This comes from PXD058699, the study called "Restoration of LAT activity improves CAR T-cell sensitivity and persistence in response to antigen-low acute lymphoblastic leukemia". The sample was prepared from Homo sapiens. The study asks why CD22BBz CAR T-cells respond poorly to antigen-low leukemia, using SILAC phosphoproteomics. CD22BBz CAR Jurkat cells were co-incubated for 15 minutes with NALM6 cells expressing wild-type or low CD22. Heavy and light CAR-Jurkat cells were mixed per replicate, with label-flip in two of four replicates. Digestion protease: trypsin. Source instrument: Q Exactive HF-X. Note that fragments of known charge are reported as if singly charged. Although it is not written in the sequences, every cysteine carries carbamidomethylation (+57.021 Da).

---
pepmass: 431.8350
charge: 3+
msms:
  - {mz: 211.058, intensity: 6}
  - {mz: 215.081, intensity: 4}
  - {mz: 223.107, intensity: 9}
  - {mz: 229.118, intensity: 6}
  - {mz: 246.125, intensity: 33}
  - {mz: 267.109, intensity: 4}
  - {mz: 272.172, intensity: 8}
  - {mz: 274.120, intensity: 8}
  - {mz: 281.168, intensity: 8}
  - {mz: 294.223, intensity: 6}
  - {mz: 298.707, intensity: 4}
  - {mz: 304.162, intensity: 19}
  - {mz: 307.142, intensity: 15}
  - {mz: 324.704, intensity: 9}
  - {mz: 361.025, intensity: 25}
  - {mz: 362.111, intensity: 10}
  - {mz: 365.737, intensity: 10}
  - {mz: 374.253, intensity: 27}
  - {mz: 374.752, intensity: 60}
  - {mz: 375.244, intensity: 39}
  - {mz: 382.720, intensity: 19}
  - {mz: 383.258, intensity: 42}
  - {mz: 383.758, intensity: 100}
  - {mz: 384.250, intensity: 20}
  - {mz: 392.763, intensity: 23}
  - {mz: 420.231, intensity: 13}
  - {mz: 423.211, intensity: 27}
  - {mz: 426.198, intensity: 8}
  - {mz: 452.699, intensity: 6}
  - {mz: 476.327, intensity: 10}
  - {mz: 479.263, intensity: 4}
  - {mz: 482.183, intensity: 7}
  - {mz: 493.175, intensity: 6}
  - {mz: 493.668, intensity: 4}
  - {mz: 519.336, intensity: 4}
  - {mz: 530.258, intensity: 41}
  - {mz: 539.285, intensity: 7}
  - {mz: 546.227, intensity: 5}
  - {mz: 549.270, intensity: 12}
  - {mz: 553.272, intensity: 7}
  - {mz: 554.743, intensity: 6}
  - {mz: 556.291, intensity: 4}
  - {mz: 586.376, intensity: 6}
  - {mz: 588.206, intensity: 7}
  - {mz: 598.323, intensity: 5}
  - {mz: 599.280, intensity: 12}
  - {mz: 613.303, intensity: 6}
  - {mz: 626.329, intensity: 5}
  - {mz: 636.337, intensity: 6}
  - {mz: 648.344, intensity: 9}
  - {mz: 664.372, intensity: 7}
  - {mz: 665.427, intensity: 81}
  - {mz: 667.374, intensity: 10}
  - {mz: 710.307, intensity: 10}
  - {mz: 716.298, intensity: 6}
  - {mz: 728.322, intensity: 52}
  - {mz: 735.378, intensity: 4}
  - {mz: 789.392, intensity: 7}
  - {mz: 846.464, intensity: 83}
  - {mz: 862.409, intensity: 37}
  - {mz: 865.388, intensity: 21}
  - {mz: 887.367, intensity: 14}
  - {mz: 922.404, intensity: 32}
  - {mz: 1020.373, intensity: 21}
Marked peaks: 304.162 y2 +ER; 530.258 y4 +PE; 482.183 y7(2+) +HES(+79.97); 1020.373 y8 +G; 274.120 b2 +SW; 599.280 y5-H3PO4; 728.322 y6-H3PO4; 865.388 y7-H3PO4; 922.404 y8-H3PO4; 554.743 y9-H3PO4(2+); 246.125 a2
Peptide candidates:
- SWGHES(+79.97)PEER	0.99
PTMs: phosphorylation on S6
Elemental formula: C51H73N16O22P
Theoretical neutral mass: 1292.4823 Da
Mass error: +0.7 ppm
Explained intensity: 22%
Protein: G patch domain-containing protein 8 (GPATCH8, Q9UKJ3)
Observed mass: 1292.483 Da
Order taken from the database: S1-W2, H4-S6, P7-E8, E9-R10